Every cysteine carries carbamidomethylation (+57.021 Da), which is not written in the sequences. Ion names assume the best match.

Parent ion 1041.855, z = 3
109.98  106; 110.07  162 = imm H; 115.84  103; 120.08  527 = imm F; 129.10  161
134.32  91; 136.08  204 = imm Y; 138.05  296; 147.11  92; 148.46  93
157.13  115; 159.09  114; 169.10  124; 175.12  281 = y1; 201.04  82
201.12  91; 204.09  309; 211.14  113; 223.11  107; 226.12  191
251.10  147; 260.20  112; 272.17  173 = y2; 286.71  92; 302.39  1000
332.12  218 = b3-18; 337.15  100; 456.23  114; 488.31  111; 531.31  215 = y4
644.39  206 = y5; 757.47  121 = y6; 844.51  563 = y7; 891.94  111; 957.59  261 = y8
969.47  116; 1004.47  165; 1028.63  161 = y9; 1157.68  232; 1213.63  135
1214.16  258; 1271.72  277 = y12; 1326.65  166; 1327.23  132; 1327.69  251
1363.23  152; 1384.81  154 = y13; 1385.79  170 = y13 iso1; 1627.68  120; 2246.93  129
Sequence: DSFSGLSTDMHDYGLIIDGAALSLIMKPR (fairly high)
PTMs: none | Formula: C137H219N35O44S2 | Bonds covered: 10 of 28 | Observed mass: 3122.543 Da | Residues whose order the peaks leave open: D1-I16, D18-A20, M26-K27

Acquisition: Species listed for the study: Mus musculus and Rattus norvegicus. Recorded for this sample: material: brain membrane fraction; treatment: none (input membranes); method: Q Exactive HF-X, HCD top25. The protease here was trypsin. Ion dissociation was performed by HCD.